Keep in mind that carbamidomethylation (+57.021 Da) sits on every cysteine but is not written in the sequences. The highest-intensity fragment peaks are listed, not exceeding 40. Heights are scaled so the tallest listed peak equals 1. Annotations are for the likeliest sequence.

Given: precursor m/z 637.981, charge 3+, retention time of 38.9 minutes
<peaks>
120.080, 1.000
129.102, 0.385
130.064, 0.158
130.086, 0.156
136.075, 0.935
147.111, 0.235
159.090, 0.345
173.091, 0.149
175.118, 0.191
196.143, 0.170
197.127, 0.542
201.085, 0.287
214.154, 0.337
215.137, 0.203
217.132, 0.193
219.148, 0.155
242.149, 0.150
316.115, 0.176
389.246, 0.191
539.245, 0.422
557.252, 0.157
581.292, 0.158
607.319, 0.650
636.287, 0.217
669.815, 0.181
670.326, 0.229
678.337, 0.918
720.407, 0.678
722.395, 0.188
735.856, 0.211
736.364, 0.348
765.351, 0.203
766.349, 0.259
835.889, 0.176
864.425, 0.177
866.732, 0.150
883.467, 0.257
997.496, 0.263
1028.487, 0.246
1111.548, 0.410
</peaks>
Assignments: 147.111 [y1 +K], 389.246 [y3 +NK], 607.319 [y5 +SM], 720.407 [y6 +L], 883.467 [y7 +Y], 997.496 [y8 +N], 1111.548 [y9 +N], 678.337 [y11²⁺ +PF], 735.856 [y12²⁺ +D], 835.889 [y14²⁺ +AE], 242.149 [b2 +QL], 557.252 [b5 +AED], 129.102 [y1-H2O], 130.086 [y1-NH3], 669.815 [y11-NH3²⁺], 539.245 [b5-H2O], 636.287 [b6-H2O], 214.154 [a2], 173.091 [internal AE-CO], 201.085 [internal AE], 120.080 [immonium F], 136.075 [immonium Y]
Candidates, best first:
  QLAEDPFNNYLSMNKK, probability 99%
PTMs: none
Formula: C84H130N22O27S
Calculated monoisotopic mass: 1910.9196 Da
Intensity explained: 67%
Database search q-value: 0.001
Measured neutral mass: 1910.921 Da

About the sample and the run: Protein cleavage by trypsin. The measurements used Orbitrap Exploris 480 as the mass spectrometer and HCD for fragmentation.